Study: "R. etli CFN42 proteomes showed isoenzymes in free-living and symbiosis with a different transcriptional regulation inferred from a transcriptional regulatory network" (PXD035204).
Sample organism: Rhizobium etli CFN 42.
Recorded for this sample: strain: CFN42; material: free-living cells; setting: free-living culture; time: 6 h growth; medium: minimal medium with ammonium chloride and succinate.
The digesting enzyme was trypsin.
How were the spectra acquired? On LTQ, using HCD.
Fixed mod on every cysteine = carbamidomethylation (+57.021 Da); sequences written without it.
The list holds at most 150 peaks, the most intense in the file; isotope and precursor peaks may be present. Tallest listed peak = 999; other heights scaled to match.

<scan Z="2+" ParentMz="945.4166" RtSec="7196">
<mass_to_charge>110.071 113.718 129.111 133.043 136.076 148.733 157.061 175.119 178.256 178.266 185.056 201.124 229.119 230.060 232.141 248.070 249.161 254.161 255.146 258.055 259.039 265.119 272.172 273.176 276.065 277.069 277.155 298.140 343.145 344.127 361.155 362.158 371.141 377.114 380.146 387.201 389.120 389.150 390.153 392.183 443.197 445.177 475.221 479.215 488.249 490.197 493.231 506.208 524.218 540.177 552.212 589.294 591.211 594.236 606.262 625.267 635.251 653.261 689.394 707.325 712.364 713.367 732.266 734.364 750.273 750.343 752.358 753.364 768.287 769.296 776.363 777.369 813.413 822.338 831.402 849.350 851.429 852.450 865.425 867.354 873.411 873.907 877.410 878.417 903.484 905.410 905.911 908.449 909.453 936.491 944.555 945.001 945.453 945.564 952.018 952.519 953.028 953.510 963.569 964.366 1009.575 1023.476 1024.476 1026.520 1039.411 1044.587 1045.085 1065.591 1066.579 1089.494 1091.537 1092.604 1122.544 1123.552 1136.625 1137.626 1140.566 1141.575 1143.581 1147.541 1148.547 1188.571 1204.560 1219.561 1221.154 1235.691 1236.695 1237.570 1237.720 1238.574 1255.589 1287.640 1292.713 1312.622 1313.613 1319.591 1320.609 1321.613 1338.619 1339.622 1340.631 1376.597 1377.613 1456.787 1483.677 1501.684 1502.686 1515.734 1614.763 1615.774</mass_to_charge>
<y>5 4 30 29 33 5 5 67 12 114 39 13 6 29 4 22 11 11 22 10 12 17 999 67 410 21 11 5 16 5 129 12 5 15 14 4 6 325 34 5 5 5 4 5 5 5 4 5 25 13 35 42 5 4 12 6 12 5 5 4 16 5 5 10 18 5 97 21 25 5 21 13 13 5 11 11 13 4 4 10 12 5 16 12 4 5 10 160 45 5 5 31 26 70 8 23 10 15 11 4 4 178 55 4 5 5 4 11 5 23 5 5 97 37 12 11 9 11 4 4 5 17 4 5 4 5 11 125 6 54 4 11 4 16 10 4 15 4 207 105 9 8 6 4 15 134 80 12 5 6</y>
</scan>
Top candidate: CDIYTDVDGVYTTDPR, high
Modified residues: only the fixed ones
Molecular formula: C80H120N20O31S
Monoisotopic mass: 1888.8149 Da
Precursor error: +2.0 ppm
Explained intensity: 80%
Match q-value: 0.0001
Residues whose order the peaks leave open: C1-D2
Fragment ions: 133.043 -> a1; 136.076 -> Y immonium; 175.119 -> y1; 201.124 -> int DI-CO; 229.119 -> int DI; 248.070 -> a2; 249.161 -> int IY-CO; 254.161 -> y2-H2O; 255.146 -> y2-NH3; 258.055 -> b2-H2O; 265.119 -> int YT; 272.172 -> y2; 273.176 -> y2 13C; 276.065 -> b2; 277.069 -> b2 13C; 277.155 -> int IY; 361.155 -> a3; 362.158 -> a3 13C; 371.141 -> b3-H2O; 380.146 -> int YTD; 387.201 -> y3; 389.150 -> b3; 390.153 -> b3 13C; 392.183 -> int DIY; 479.215 -> int YTDV; 488.249 -> y4; 493.231 -> int DIYT; 524.218 -> a4; 552.212 -> b4; 589.294 -> y5; 625.267 -> a5; 635.251 -> b5-H2O; 653.261 -> b5; 750.273 -> b6-H2O; 752.358 -> y6; 753.364 -> y6 13C; 768.287 -> b6; 769.296 -> b6 13C; 849.350 -> b7-H2O; 851.429 -> y7; 867.354 -> b7; 908.449 -> y8; 909.453 -> y8 13C; 964.366 -> b8-H2O; 1023.476 -> y9; 1024.476 -> y9 13C; 1039.411 -> b9; 1122.544 -> y10; 1123.552 -> y10 13C; 1219.561 -> y11-H2O; 1237.570 -> y11; 1238.574 -> y11 13C; 1320.609 -> y12-H2O; 1321.613 -> y12-H2O 13C; 1338.619 -> y12; 1339.622 -> y12 13C; 1340.631 -> y12 13C2; 1483.677 -> y13-H2O; 1501.684 -> y13; 1502.686 -> y13 13C; 1614.763 -> y14; 1615.774 -> y14 13C